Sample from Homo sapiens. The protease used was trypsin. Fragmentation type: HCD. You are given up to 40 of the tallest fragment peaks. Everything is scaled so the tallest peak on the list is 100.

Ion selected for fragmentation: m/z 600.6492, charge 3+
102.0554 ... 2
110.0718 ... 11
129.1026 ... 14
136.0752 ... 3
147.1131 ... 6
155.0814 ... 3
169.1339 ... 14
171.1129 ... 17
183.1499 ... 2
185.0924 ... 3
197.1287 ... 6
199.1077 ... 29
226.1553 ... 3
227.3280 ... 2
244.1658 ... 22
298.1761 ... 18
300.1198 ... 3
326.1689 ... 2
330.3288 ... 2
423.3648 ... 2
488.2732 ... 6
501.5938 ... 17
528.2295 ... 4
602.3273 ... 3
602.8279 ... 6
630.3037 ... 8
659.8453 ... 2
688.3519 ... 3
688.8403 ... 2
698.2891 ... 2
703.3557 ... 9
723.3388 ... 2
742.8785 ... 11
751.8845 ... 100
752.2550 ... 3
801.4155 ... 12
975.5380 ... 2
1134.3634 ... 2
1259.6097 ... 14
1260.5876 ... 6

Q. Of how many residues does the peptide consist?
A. Residue count: 16.

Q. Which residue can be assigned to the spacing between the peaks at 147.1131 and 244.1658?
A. They sit 97.0527 apart, and that matches proline (P) (residue mass 97.0528).

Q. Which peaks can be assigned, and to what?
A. 751.8845 (y13++); 199.1077 (b2+); 244.1658 (y2+); 298.1761 (b3+); 171.1129 (a2+); 501.5938 (y13+++); 129.1026 (y1-H2O+); 169.1339 (int. PV-CO); 801.4155 (y14++); 742.8785 (y13-H2O++); 703.3557 (y12++); 147.1131 (y1+); 488.2732 (y8++); 197.1287 (int. PV); 528.2295 (int. PSDID); 226.1553 (y2-H2O+); 185.0924 (int. PS); 602.3273 (y10++); 300.1198 (int. PSD); 975.5380 (y8+); 659.8453 (y11++)

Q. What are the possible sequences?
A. TPVPSDIDISRSC[Carbamidomethyl]KPK
Probability: 0.99